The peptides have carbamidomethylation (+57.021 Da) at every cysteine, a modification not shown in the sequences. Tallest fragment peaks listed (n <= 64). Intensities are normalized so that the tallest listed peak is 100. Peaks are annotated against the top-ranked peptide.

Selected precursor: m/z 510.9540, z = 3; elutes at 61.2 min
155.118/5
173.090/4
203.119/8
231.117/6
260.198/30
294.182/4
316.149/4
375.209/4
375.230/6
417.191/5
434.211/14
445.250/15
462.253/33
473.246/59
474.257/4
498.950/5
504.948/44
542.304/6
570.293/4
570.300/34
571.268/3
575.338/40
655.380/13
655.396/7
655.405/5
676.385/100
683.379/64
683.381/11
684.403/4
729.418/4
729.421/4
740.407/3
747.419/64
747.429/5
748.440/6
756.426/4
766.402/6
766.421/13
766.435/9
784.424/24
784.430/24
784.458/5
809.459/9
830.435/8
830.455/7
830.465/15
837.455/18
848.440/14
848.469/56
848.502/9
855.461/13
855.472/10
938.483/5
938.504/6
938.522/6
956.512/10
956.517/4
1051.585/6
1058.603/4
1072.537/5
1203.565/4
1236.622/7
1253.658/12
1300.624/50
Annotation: {"y2 +IK": 260.20, "y3 +D": 375.23, "y4 +S": 462.25, "y5 +I": 575.34, "y6 +T": 676.39, "y7 +A": 747.43, "y8 +T": 848.47, "y10 +PL": 1058.60, "b5": 473.25, "b6 +P": 570.30, "b7 +L": 683.38, "b8 +T": 784.43, "b9 +A": 855.47, "b10 +T": 956.52, "y7-H2O": 729.42, "y8-H2O": 830.47, "b8-H2O": 766.42, "b9-H2O": 837.46, "b10-H2O": 938.50, "b11-H2O": 1051.59, "b13-H2O": 1253.66, "a5": 445.25, "a6": 542.30, "p-H2O+++": 504.95, "internal TA": 173.09, "internal ISD": 316.15}
Best hit: SRTGAPLTATISDIK
Chance of being right: 99%
Matched intensity: 57%
Bond coverage: 9 of 14
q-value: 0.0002
Species: Fasciola hepatica
Stretches of unproven order: S1-A5, I14-K15

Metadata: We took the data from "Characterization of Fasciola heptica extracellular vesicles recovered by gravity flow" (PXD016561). The biological material was derived from Fasciola hepatica. Conditions of this sample: material: extracellular vesicles from excretory-secretory products; time: adult stage, 5 h culture; extract: gravity flow dialysis isolation. Proteolysis: trypsin.